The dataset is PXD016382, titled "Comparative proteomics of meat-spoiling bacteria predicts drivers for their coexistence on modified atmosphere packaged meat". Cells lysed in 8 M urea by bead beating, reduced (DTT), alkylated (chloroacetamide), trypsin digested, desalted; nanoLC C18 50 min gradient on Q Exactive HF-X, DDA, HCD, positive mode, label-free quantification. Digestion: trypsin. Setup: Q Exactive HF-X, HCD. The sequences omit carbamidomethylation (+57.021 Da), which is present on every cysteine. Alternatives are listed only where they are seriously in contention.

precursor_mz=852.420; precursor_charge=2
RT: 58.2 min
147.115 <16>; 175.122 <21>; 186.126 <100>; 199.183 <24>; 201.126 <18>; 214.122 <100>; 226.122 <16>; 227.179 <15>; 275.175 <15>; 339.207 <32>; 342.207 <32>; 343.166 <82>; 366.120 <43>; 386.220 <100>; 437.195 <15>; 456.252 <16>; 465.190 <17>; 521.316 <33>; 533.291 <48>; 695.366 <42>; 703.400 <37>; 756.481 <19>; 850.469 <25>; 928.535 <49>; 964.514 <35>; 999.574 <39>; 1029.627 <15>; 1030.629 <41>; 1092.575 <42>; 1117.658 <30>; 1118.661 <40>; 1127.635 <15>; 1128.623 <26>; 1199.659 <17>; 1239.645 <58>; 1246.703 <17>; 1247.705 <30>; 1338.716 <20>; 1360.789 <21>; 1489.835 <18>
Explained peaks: y1 175.122; y3 386.220; y4 533.291; y6 703.400; y7 850.469; y8 964.514; y9 1092.575; y10 1239.645; y11 1338.716; b3 366.120; b4 465.190; a4 437.195
Likeliest peptide: MSM[Oxidation]VFQNFGLFPNR
Match confidence: moderate, 65%
Runners-up: M[Oxidation]SMVFQNFGLFPNR (very weak, 35%)
The site of the modification is ambiguous.
Apparently also in the isolation window: NVELESPIQAVFVQK (2+), giving y1 147.115; b2 214.122; y2 275.175; b3 343.166; b4 456.252; y4 521.316; y9 1029.627